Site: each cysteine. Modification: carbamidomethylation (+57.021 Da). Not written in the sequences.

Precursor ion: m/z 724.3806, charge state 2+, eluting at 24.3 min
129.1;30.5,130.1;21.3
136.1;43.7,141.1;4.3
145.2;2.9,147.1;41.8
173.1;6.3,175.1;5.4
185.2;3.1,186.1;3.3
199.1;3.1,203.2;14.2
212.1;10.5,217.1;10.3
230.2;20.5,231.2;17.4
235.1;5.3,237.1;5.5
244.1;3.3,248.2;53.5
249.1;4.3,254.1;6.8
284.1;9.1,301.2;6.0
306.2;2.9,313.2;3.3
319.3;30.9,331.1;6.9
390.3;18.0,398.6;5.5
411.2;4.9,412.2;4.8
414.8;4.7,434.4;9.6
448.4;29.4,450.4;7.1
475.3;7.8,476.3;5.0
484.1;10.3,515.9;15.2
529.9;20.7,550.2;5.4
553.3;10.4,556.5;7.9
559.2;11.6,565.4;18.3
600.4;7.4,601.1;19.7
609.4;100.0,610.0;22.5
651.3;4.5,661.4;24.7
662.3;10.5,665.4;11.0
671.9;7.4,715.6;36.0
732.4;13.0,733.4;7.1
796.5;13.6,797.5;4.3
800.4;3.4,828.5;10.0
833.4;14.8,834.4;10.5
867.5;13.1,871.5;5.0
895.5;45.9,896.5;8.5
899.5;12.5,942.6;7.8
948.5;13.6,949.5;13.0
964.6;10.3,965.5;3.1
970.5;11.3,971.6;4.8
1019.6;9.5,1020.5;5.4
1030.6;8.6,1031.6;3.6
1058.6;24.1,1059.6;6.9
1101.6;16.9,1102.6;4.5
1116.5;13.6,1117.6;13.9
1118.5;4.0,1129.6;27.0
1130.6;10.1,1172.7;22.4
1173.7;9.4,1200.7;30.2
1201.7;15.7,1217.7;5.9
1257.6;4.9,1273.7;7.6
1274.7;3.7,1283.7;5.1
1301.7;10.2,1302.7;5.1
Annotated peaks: 609.4 -> y11^2; 248.2 -> y2; 895.5 -> b8; 136.1 -> Imm-Y; 147.1 -> y1; 715.6 -> prec-H2O^2; 319.3 -> y3; 129.1 -> y1-H2O; 1200.7 -> b11; 448.4 -> b8^2; 1129.6 -> b10; 1058.6 -> b9; 1172.7 -> a11; 529.9 -> b9^2; 230.2 -> y2-H2O; 565.4 -> b10^2; 390.3 -> y4; 1101.6 -> a10; 1201.7 -> b11 iso1; 203.2 -> a2; 796.5 -> b7; 867.5 -> y8; 553.3 -> y5; 964.6 -> y9; 1301.7 -> b12; 1130.6 -> b10 iso1; 434.4 -> y8^2; 1030.6 -> a9; 896.5 -> b8 iso1; 1273.7 -> a12; 1059.6 -> b9 iso1; 301.2 -> y3-H2O; 1217.7 -> y11; 1302.7 -> b12 iso1; 1283.7 -> b12-H2O; 797.5 -> b7 iso1; 965.5 -> y9 iso1
Candidate: TEPRPTNVYAATK (firm)
Modified residues: none
Calculated monoisotopic mass: 1446.7467 Da
Mass error: -0.0 ppm
Matched intensity: 59%
Bonds covered: 9 of 12
Observed mass: 1446.747 Da
Residues whose order the peaks leave open: T1-E2, P3-R4, T6-N7

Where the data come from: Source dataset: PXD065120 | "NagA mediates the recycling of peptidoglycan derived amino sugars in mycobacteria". Derived from Mycolicibacterium smegmatis. Sample conditions: material: whole cells; medium: Middlebrook 7H9; time: mid-exponential phase (OD600 0.8); genotype: wild type. Cleaved with trypsin. The experiment used Orbitrap Fusion as its mass spectrometer. Fragments were measured at unit resolution, so match them within 0.5 m/z.